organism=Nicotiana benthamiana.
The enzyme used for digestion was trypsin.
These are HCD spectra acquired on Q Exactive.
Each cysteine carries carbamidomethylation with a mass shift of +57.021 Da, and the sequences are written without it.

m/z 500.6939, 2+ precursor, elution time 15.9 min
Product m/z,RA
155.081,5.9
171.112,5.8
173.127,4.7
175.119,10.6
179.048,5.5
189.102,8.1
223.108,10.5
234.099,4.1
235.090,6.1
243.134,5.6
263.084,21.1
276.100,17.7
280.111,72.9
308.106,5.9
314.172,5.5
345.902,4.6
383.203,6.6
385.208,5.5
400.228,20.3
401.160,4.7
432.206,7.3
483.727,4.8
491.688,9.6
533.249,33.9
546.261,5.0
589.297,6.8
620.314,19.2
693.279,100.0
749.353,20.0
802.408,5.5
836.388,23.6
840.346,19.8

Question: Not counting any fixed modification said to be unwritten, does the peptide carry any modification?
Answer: Nope.

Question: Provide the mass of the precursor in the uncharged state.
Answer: 999.373 Da, calculated as (m/z − 1.00728) × 2.

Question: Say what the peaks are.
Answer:
  179.048 y1
  276.100 y2
  280.111 a2
  308.106 b2
  432.206 y3
  491.688 parent-H2O++
  533.249 y4
  693.279 y5
  840.346 y6

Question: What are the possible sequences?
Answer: CFCTRPC (confidence 99%)

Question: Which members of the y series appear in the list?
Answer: y1, y2, y3, y4, y5 and y6.

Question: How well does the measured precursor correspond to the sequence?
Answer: The m/z calculates to 500.6935, so the error is +0.8 ppm.

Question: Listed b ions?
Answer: b2.